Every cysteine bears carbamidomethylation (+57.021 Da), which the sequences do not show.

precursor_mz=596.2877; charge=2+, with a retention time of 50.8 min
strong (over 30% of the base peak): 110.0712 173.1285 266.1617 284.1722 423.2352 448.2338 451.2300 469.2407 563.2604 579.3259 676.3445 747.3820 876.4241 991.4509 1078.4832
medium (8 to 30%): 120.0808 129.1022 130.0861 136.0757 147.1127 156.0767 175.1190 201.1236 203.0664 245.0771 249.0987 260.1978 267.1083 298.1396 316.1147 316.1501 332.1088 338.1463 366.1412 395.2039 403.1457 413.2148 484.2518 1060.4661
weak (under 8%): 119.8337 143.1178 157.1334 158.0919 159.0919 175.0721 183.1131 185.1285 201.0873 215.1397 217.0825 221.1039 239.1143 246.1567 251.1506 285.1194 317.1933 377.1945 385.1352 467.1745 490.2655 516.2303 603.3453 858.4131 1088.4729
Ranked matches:
- ISDEAIDMAAR (prob. 0.99)
Elemental formula: C48H82N14O19S
Explained intensity: 48%
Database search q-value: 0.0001
Residues the ladder does not order: none
Fragment annotation: {"y10": 1078.4832, "y9": 991.4509, "y7": 747.3820, "y5": 563.2604, "y6": 676.3445, "y4": 448.2338, "y8": 876.4241, "a2": 173.1285, "y1": 175.1190, "b2": 201.1236, "internal-SDEA": 403.1457, "internal-DE": 245.0771, "internal-SDE": 332.1088, "internal-DEA": 316.1147, "internal-SD": 203.0664, "b3": 316.1501, "b3-H2O": 298.1396, "y10-H2O": 1060.4661, "y8-H2O": 858.4131, "internal-DE-CO": 217.0825, "internal-EA": 201.0873, "y3": 317.1933, "internal-AI": 185.1285, "internal-AI-CO": 157.1334, "b5": 516.2303, "y2": 246.1567, "internal-SD-CO": 175.0721, "y1-NH3": 158.0919, "b2-H2O": 183.1131}

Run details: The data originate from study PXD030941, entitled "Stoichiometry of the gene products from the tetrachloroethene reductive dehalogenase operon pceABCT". Source species: Dehalobacter restrictus. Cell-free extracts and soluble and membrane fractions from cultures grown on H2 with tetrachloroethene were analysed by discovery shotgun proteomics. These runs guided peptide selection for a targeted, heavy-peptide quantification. The protease used was trypsin. The measurements used Orbitrap Exploris 480 as the mass spectrometer and HCD for fragmentation.